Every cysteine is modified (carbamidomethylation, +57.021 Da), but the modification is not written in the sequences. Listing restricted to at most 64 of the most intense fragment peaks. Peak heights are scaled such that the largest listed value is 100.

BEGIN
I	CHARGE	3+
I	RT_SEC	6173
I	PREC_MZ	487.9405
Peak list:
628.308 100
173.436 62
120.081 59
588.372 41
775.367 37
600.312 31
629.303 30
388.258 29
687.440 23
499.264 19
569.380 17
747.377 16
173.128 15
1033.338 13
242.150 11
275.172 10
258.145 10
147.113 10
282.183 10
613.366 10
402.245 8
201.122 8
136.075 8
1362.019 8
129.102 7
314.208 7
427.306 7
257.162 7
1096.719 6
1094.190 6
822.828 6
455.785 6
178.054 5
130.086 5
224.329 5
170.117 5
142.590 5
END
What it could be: {"DRLNEFVTVLQK": "very high"}
PTMs: none; Chemical formula: C65H108N18O20; Calculated mass: 1460.7987 Da; Mass error: +0.6 ppm; Explained intensity: 67%; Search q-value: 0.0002; From protein: Coiled-coil domain-containing protein 13 (Ccdc13, D3YV10); Residues whose order the peaks leave open: D1-N4, T8-V9
Peaks accounted for:
m/z 120.081: imm. F
m/z 129.102: y1-H2O
m/z 130.086: y1-NH3
m/z 147.113: y1
m/z 173.128: VT-CO internal
m/z 201.122: VT internal
m/z 242.150: LQ internal
m/z 257.162: y2-H2O
m/z 258.145: y2-NH3
m/z 275.172: y2
m/z 314.208: TVL internal
m/z 388.258: y3
m/z 499.264: b4
m/z 588.372: y5
m/z 600.312: a5
m/z 628.308: b5
m/z 687.440: y6
m/z 747.377: a6
m/z 775.367: b6

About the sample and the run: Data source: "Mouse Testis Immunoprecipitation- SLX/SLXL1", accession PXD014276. The material is from Mus musculus. The sample: material: testis lysate; treatment: SLX/SLXL1 antibody immunoprecipitation. Digest: trypsin. Method used for fragmentation: HCD.